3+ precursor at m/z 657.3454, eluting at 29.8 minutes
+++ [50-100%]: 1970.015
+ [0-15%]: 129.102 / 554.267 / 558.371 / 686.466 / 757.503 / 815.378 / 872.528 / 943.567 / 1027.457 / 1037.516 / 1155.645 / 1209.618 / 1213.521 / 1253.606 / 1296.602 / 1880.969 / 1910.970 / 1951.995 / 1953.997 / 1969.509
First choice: RPANDFNPDADAKALRKA
ID confidence: 90%
Theoretical neutral mass: 1969.0130 Da; Error: +0.7 ppm; Explained intensity: 86%; Backbone bonds with an ion: 8 of 17; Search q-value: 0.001; Source protein: Annexin A6 (ANXA6, P08133); Species: Homo sapiens; Neutral mass: 1969.014 Da; Order taken from the database: R1-D5, F6-N7, P8-D9, A14-K17
Matched peaks: 558.371 is y5, 686.466 is y6, 757.503 is y7, 872.528 is y8, 943.567 is y9, 1155.645 is y11, 554.267 is b5, 815.378 is b7, 1027.457 is b9, 1213.521 is b11, 1880.969 is b17, 1970.015 is p

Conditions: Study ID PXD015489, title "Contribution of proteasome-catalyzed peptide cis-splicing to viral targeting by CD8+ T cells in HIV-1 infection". Sample origin: Homo sapiens. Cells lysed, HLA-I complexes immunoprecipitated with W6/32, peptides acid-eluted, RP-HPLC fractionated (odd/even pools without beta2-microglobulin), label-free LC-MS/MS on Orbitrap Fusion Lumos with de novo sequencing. Sample details: strain: C8166; material: T cell line cells; treatment: uninfected; extract: HLA class I-bound peptides (W6/32 immunoprecipitation). Enzyme: none (no digestion step). For these measurements the instrument was Orbitrap Fusion Lumos.